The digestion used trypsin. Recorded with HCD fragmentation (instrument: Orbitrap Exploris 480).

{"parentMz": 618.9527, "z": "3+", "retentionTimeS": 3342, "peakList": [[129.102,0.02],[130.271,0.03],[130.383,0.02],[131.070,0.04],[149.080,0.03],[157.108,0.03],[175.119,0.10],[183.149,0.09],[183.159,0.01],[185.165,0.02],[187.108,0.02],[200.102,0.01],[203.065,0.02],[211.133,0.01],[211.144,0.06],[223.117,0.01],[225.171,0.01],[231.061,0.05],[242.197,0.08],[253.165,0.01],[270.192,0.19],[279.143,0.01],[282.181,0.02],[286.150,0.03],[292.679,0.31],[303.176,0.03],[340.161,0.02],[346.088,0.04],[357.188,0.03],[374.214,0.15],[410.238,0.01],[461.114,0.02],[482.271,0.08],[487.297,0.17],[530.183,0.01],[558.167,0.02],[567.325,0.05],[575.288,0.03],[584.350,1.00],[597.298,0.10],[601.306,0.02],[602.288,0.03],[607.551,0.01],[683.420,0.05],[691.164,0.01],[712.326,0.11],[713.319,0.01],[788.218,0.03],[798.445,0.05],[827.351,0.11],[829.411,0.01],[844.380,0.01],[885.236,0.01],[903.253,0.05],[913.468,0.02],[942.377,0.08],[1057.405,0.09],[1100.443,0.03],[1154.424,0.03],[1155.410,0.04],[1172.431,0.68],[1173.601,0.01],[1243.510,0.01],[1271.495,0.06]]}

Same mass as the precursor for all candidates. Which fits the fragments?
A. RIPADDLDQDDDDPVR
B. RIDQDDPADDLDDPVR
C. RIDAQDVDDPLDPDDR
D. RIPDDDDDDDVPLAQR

D: RIPDDDDDDDVPLAQR.

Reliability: 0.99
Assignments:
157.108  y1-H2O+
175.119  y1+
183.149  int(IP-CO)
200.102  int(AQ)
203.065  int(DD-CO)
211.144  int(IP)
231.061  int(DD)
242.197  a2+
253.165  b2-NH3+
270.192  b2+
282.181  int(PLA)
286.150  y2-NH3+
292.679  y5++
303.176  y2+
346.088  int(DDD)
357.188  y3-NH3+
374.214  y3+
410.238  int(PLAQ)
461.114  int(DDDD)
482.271  b4+
487.297  y4+
558.167  int(PDDDD)
567.325  y5-NH3+
584.350  y5+
597.298  b5+
683.420  y6+
712.326  b6+
798.445  y7+
827.351  b7+
913.468  y8+
942.377  b8+
1057.405  b9+
1154.424  b10-H2O+
1155.410  b10-NH3+
1172.431  b10+
1243.510  a11+
1271.495  b11+